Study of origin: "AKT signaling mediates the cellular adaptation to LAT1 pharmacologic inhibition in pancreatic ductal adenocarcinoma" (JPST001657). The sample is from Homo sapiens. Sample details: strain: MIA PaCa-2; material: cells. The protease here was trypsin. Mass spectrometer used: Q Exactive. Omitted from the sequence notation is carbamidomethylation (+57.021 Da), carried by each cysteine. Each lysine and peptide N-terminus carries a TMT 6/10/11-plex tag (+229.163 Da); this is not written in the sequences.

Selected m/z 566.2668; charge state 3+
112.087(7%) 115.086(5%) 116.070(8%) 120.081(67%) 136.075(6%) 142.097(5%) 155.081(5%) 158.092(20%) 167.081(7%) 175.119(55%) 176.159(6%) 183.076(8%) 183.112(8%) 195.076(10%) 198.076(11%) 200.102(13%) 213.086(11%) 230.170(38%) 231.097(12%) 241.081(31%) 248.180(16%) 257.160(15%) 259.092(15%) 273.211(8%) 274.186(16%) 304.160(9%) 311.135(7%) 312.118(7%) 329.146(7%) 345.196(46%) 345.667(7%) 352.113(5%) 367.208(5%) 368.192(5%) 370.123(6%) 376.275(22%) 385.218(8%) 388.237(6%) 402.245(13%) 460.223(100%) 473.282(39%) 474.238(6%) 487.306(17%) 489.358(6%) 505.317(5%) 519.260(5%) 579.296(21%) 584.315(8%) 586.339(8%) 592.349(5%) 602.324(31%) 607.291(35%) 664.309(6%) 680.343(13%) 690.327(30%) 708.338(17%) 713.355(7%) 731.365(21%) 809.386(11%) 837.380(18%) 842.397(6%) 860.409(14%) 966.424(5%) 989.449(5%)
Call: N(+0.98)DFTEEEEAQVR
Certainty: 99%
Error: -0.3 ppm
Cleavages seen: 11 of 11
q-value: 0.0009
Protein: S-phase kinase-associated protein 1 (SKP1, P63208)
Species: Homo sapiens
Measured neutral mass: 1695.779 Da
Ions assigned:
mz,ion
460.223,b2
120.081,F immonium
175.119,y1
345.196,b1
473.282,y4
230.170,cleaved tag
607.291,b3
602.324,y5
241.081,EE-H2O internal
690.327,b4-H2O
731.365,y6
579.296,a3
158.092,y1-NH3
837.380,b5
708.338,b4
274.186,y2
257.160,y2-NH3
259.092,EE internal
860.409,y7
200.102,AQ internal
680.343,a4
402.245,y3
231.097,TE internal
809.386,a5
213.086,TE-H2O internal
385.218,y3-NH3
584.315,y5-H2O
329.146,EAQ internal
713.355,y6-H2O
112.087,R-NH3 immonium
311.135,EAQ-H2O internal
842.397,y7-H2O
966.424,b6
989.449,y8